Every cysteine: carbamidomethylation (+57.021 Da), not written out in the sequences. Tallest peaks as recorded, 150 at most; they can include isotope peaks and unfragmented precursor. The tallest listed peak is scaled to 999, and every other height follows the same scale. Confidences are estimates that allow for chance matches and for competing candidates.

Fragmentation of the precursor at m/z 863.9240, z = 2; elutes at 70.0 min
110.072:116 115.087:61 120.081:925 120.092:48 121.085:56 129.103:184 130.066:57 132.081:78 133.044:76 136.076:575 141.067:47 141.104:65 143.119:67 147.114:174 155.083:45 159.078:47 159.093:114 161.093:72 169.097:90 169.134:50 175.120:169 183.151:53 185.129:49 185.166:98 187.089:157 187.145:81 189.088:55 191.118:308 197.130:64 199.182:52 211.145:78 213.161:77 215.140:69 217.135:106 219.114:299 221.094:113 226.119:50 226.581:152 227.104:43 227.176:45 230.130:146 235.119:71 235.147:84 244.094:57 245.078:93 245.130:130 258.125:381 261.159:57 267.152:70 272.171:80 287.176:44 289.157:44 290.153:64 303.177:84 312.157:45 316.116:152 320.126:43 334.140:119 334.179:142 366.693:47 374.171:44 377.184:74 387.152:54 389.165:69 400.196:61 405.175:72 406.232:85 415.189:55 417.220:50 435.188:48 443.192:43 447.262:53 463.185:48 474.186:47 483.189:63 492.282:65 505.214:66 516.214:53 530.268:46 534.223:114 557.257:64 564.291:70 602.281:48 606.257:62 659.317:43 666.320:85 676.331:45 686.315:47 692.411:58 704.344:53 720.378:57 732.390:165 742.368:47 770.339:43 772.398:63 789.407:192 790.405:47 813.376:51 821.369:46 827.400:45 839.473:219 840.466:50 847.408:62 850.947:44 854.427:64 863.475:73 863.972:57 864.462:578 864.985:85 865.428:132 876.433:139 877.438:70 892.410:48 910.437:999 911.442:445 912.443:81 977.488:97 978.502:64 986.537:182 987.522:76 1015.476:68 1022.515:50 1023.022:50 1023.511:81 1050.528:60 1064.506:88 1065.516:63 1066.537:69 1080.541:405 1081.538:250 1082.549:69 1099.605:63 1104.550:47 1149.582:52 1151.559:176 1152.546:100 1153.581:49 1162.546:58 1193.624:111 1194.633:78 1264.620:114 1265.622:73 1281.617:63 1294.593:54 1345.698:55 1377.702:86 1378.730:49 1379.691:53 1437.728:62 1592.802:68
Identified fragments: 147.114 is y1 | 406.232 is y4 | 666.320 is y6 | 813.376 is y7 | 910.437 is y8 | 1023.511 is y9 | 1080.541 is y10 | 1193.624 is y11 | 219.114 is b2 | 290.153 is b3 | 405.175 is b4 | 534.223 is b5 | 129.103 is y1-H2O | 287.176 is y3-H2O | 892.410 is y8-H2O | 516.214 is b5-H2O | 686.315 is b7-H2O | 191.118 is a2 | 377.184 is a4 | 316.116 is internal-ADE | 334.140 is internal-FAD | 389.165 is internal-ETSA | 463.185 is internal-FADE | 505.214 is internal-PFME | 606.257 is internal-PFMET | 120.081 is imm(F) | 121.085 is imm(F)+i | 911.442 is y8+i | 912.443 is y8+2i | 1081.538 is y10+i | 1082.549 is y10+2i | 1194.633 is y11+i
Assignment: AFADEIGIPFMETSAK
Conf.: 99%
Molecular formula: C78H119N17O25S | Calculated mass: 1725.8284 Da | Mass error: +2.9 ppm | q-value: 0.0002

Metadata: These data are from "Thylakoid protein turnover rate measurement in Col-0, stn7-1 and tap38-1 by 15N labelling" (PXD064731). The analysed material came from Arabidopsis thaliana. The sample: strain: Col-0; genotype: wild type; treatment: 15N metabolic labelling. For digestion, trypsin was used. Spectra from Orbitrap Exploris 240, fragmentation method HCD.